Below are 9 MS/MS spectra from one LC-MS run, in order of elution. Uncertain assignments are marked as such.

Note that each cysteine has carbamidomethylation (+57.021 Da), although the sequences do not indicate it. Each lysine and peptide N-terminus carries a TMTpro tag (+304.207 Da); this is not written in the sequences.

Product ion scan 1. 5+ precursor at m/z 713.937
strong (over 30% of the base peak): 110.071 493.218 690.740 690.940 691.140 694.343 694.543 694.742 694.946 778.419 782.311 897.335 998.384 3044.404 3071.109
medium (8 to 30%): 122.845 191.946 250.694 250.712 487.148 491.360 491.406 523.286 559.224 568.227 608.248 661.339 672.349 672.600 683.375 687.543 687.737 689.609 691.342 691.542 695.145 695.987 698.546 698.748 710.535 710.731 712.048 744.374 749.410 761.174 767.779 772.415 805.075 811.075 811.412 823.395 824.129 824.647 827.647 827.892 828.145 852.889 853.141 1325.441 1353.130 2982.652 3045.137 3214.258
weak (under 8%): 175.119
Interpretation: MSPKS(ph)EDENTRPVAISHTDSSDASCR (prob. 60%); MS(ph)PKSEDENTRPVAISHTDSSDASCR (prob. 15%); MSPKSEDENTRPVAIS(ph)HTDSSDASCR (prob. 10%); other (prob. 15%)
The site of the modification is ambiguous.
Peak labels, taking the likeliest candidate: 110.071 imm(H), 175.119 y1, 493.218 y4, 523.286 b2, 559.224 y10-H2O++, 568.227 y10++, 608.248 y5, 683.375 b7-H3PO4++, 694.343 precursor-H3PO4^5, 694.543 precursor-H3PO4^5 isotope, 694.742 precursor-H3PO4^5 2nd isotope, 694.946 precursor-H3PO4^5 3rd isotope, 710.535 precursor-NH3^5, 710.731 precursor-NH3^5 isotope, 744.374 b14+++, 782.311 y7, 811.075 b16+++, 811.412 b16+++ isotope, 897.335 y8, 998.384 y9

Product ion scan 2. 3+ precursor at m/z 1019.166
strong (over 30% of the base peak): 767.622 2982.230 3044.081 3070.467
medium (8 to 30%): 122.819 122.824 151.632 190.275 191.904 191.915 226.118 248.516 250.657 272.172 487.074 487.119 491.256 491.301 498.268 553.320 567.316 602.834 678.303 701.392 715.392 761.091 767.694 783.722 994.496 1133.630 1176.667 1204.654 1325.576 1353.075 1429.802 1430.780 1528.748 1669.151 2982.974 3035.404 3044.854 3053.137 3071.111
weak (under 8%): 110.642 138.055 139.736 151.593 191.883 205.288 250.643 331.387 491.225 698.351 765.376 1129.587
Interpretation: RSPASSGSVAPQPSSPPS(ph)PAQAEPEPR (prob. 80%); RSPASSGSVAPQPSS(ph)PPSPAQAEPEPR (prob. 5%)
The site of the modification is ambiguous.
Peak labels, taking the likeliest candidate: 272.172 y2, 498.268 y4, 567.316 b9++, 602.834 b10++, 678.303 y12++, 698.351 y6, 715.392 b12++, 994.496 y9, 1133.630 b9, 1176.667 a10, 1204.654 b10, 1528.748 y15-H3PO4

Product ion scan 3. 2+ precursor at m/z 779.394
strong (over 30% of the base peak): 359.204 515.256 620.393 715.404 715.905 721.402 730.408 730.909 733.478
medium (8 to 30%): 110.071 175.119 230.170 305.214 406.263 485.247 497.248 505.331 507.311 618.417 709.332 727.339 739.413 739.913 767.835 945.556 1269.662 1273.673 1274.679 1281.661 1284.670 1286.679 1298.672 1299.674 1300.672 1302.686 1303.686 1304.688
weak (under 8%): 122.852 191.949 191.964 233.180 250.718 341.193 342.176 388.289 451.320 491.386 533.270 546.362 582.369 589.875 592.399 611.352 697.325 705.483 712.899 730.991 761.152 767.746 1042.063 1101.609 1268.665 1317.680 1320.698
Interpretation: TTLLPDSS(ph)PSR (prob. 95%)
Peak labels: 175.119 y1, 305.214 cleaved tag, 341.193 y3-H2O, 342.176 y3-NH3, 359.204 y3, 406.263 b1, 507.311 b2, 515.256 y5-H3PO4, 592.399 a3, 620.393 b3, 705.483 a4, 727.339 y7-H3PO4, 730.408 precursor-H3PO4++, 730.909 precursor-H3PO4++ isotope, 733.478 b4, 945.556 b6, 1101.609 b8-H3PO4

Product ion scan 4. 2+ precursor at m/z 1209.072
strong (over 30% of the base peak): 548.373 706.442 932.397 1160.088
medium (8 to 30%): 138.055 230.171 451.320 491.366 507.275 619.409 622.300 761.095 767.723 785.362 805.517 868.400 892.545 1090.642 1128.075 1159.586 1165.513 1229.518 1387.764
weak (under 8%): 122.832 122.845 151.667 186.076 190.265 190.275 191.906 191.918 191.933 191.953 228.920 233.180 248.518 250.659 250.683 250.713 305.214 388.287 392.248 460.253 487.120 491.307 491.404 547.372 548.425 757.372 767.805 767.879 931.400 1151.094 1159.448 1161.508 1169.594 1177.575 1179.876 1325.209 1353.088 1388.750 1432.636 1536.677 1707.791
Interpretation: SDDYM(ox)PMS(ph)PTSVSAPK (prob. 99%)
Peak labels: 305.214 cleaved tag, 392.248 b1, 451.320 y1, 507.275 b2, 548.373 y2, 619.409 y3, 622.300 b3, 706.442 y4, 757.372 a4, 785.362 b4, 805.517 y5, 868.400 b5-CH4SO, 892.545 y6, 932.397 b5, 1090.642 y8, 1160.088 precursor-H3PO4++, 1229.518 b8-H3PO4, 1387.764 y11-H3PO4

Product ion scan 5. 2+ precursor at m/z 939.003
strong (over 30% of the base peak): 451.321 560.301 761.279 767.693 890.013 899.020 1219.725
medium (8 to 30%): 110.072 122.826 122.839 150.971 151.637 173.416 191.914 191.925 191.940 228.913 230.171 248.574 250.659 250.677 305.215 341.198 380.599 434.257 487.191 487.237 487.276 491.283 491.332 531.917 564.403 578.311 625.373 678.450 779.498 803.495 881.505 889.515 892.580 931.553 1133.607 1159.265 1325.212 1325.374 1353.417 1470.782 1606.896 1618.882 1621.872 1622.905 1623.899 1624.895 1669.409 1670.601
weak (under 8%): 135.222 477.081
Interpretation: EGS(ph)PETLTNLK (prob. 95%)
Peak labels: 305.215 cleaved tag, 434.257 b1, 451.321 y1, 491.283 b2, 560.301 b3-H3PO4, 564.403 y2, 678.450 y3, 779.498 y4, 890.013 precursor-H3PO4++, 892.580 y5, 1219.725 y8

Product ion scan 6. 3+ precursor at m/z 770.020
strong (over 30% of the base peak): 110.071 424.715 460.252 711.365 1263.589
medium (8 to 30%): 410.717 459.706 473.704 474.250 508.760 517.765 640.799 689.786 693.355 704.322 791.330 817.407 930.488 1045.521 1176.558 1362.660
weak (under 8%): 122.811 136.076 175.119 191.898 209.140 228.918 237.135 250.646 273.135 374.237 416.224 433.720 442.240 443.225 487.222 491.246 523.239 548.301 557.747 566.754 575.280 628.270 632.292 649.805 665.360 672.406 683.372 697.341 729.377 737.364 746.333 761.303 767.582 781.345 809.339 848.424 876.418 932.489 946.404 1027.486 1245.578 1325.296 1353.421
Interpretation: S(ph)SSYHVSMDLLEDPTSR (prob. 85%); SS(ph)SYHVSMDLLEDPTSR (prob. 10%)
The site of the modification is ambiguous.
Peak labels, taking the likeliest candidate: 110.071 imm(H), 136.076 imm(Y), 175.119 y1, 209.140 internal-HV-CO, 237.135 internal-HV, 424.715 b5-H3PO4++, 442.240 y4-H2O, 443.225 y4-NH3, 460.252 y4, 473.704 b5++, 474.250 b6-H3PO4++, 517.765 b7-H3PO4++, 523.239 b6++, 548.301 b3-H3PO4, 557.747 b7-H2O++, 566.754 b7++, 575.280 y5, 628.270 b3-H2O, 640.799 b9-H3PO4++, 689.786 b9++, 697.341 b10-H3PO4++, 704.322 y6, 711.365 b4-H3PO4, 737.364 precursor-H3PO4+++, 746.333 b10++, 781.345 a4, 791.330 b4-H2O, 809.339 b4, 817.407 y7, 848.424 b5-H3PO4, 930.488 y8, 946.404 b5, 1045.521 y9, 1176.558 y10, 1245.578 y11-H2O, 1263.589 y11, 1362.660 y12

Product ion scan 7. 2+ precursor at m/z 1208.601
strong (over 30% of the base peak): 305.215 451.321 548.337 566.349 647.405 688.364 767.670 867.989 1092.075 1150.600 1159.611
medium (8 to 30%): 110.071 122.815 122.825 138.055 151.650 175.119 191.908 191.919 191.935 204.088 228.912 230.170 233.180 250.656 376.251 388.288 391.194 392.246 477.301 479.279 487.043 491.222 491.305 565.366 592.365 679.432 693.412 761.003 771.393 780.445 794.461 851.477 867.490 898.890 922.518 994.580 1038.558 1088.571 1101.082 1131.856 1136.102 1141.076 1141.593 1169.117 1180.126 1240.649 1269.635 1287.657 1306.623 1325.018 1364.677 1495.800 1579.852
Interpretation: SSITSAAS(ph)SMDSLDIDK (prob. 50%); SSITSAASS(ph)MDSLDIDK (prob. 45%)
The site of the modification is ambiguous.
Peak labels, taking the likeliest candidate: 305.215 cleaved tag, 392.246 b1, 451.321 y1, 479.279 b2, 548.337 y2-H2O, 566.349 y2, 592.365 b3, 679.432 y3, 693.412 b4, 780.445 b5, 794.461 y4, 851.477 b6, 922.518 b7, 994.580 y6, 1159.611 precursor-H3PO4++, 1240.649 y8

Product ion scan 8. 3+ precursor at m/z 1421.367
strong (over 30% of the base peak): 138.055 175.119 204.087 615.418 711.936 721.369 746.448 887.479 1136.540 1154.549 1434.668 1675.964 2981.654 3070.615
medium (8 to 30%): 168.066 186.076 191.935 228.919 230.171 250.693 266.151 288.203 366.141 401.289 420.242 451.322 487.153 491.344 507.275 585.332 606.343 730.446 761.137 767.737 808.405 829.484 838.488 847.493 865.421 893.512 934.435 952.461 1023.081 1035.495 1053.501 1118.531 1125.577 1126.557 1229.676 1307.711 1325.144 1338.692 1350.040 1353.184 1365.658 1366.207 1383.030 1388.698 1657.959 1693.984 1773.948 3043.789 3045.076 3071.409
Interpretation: DSVDSGSTTPNS(ph)PVSESALCIPSS(ph)PKYDTLIIR (prob. 60%); DSVDSGSTTPNSPVSES(ph)ALCIPSS(ph)PKYDTLIIR (prob. 15%); DSVDSGSTTPNSPVS(ph)ESALCIPSS(ph)PKYDTLIIR (prob. 15%)
The site of the modification is ambiguous.
Peak labels, taking the likeliest candidate: 175.119 y1, 288.203 y2, 401.289 y3, 420.242 b1, 507.275 b2, 606.343 b3, 615.418 y5, 711.936 y9++, 721.369 b4, 730.446 y6, 746.448 y10-H3PO4++, 808.405 b5, 838.488 y12-H3PO4++, 865.421 b6, 887.479 y12++, 893.512 y7, 934.435 b7-H2O, 952.461 b7, 1035.495 b8-H2O, 1053.501 b8, 1126.557 a9, 1136.540 b9-H2O, 1154.549 b9, 1365.658 b11, 1388.698 precursor-H3PO4+++, 1434.668 b12-H3PO4, 1675.964 y12-H3PO4, 1773.948 y12

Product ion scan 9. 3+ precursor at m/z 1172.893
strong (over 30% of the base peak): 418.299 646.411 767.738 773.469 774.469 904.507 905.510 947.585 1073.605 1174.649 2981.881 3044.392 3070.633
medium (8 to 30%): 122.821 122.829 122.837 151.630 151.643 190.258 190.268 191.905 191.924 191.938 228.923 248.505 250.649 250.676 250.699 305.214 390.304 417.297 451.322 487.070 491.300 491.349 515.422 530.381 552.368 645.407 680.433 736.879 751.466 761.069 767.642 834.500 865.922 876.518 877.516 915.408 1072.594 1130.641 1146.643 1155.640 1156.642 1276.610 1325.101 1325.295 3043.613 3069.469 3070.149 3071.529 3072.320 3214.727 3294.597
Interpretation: IVDTTDDET(ph)LTEEWT(ph)LDQPVAQTK (prob. 40%); IVDTTDDET(ph)LT(ph)EEWTLDQPVAQTK (prob. 20%); IVDTTDDETLT(ph)EEWT(ph)LDQPVAQTK (prob. 10%); IVDT(ph)TDDETLTEEWT(ph)LDQPVAQTK (prob. 5%); other (prob. 25%)
The site of the modification is ambiguous.
Peak labels, taking the likeliest candidate: 305.214 cleaved tag, 390.304 a1, 418.299 b1, 451.322 y1, 552.368 y2, 680.433 y3, 751.466 y4, 834.500 b5, 947.585 y6, 1276.610 b9-H3PO4

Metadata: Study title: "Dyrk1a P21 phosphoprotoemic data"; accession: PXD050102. This one is from Mus musculus. Sample details: material: whole brain; time: postnatal day 21; extract: phosphopeptide immunoaffinity enrichment. The protein sample was treated with trypsin for digestion. Mass spectrometer Orbitrap Fusion, fragmentation HCD.